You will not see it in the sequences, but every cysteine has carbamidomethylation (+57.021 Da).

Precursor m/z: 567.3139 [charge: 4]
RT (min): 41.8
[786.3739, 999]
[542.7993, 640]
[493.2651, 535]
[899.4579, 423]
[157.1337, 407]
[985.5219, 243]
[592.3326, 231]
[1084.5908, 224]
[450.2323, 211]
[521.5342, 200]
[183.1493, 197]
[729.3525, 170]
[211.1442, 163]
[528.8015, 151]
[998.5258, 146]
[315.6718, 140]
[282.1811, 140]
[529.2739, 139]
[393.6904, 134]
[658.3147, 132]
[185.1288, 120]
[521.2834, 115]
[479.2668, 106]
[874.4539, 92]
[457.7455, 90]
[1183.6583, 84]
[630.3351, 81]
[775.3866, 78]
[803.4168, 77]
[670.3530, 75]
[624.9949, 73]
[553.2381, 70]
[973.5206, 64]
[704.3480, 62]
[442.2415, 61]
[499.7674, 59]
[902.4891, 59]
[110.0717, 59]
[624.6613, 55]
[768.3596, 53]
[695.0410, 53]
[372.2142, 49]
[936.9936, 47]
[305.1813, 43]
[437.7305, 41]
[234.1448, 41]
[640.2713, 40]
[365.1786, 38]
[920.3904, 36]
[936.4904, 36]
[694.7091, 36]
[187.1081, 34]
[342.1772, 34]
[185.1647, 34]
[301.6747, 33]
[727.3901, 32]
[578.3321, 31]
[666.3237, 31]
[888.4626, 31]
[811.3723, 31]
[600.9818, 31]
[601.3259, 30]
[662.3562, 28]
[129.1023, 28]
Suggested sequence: ALPLAPNHLGGGAVVLGAESHASK
Confidence: 0.99
Next best: -
Mods: none
Chemical formula: C100H164N30O30
Bonds covered: 14 of 23
From protein: Syntaxin-5 (STX5, Q13190)
Species: Homo sapiens
Fragment annotation: 234.14 = y2+ +SK | 305.18 = y3+ +A | 442.24 = y4+ +H | 529.27 = y5+ +S | 658.31 = y6+ +E | 729.35 = y7+ +A | 365.18 = y7++ | 786.37 = y8+ +G | 393.69 = y8++ | 899.46 = y9+ +L | 450.23 = y9++ | 998.53 = y10+ +V | 499.77 = y10++ | 670.35 = y15++ | 600.98 = y19+++ | 936.49 = y20++ +A | 624.66 = y20+++ | 662.36 = y21+++ +L | 694.71 = y22+++ +P | 521.28 = y22++++ | 185.13 = b2+ +AL | 282.18 = b3+ +P | 129.10 = y1-H2O+ | 768.36 = y8-H2O+ | 157.13 = a2+ | 183.15 = int LP-CO | 211.14 = int LP | 630.34 = int PLAPNH | 110.07 = Imm-H | 521.53 = y22++++ iso1 | 624.99 = y20+++ iso1 | 695.04 = y22+++ iso1 | 936.99 = y20++ iso1

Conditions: The biological source of the sample is Homo sapiens. Dissociation method: HCD.